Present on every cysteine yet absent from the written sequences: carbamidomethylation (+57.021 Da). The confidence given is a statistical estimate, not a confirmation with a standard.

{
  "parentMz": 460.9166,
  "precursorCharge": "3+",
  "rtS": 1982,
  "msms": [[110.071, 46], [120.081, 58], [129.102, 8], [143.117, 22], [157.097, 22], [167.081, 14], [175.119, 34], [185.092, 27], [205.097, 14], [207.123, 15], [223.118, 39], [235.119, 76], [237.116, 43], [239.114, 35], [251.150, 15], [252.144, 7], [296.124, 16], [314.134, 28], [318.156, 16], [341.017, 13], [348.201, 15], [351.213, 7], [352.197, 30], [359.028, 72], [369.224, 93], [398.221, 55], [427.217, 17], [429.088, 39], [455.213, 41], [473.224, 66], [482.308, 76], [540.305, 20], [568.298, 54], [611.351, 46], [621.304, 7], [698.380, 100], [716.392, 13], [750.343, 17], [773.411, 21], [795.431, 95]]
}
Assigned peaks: 175.119 is y1 +R; 369.224 is y3 +PP; 482.308 is y4 +L; 611.351 is y5 +E; 698.380 is y6 +S; 795.431 is y7 +P; 398.221 is y7 2+; 239.114 is b2 +HT; 473.224 is b4 +PH; 237.116 is b4 2+; 351.213 is y3-H2O; 352.197 is y3-NH3; 318.156 is b3-H2O; 455.213 is b4-H2O; 568.298 is b5-H2O; 157.097 is int(PS-CO); 167.081 is int(PS-H2O); 185.092 is int(PS); 207.123 is int(PH-CO); 235.119 is int(PH); 251.150 is int(HL); 296.124 is int(PSE-H2O); 314.134 is int(PSE); 348.201 is int(PHL); 427.217 is int(LPSE); 110.071 is H immonium
Sequence: HTPHLPSELPPR
Reliability: 0.99
Mods: none; Molecular formula: C62H97N19O17; Calculated mass: 1379.7310 Da; Error: -2.2 ppm; Intensity explained: 76%; Backbone bonds with an ion: 8 of 11; Source protein: Transmembrane protein 171 (TMEM171, Q8WVE6); Protein's organism: Homo sapiens; Stretches of unproven order: H1-T2, P3-H4

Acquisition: In terms of species, the sample is from Homo sapiens. Fragmentation technique: HCD.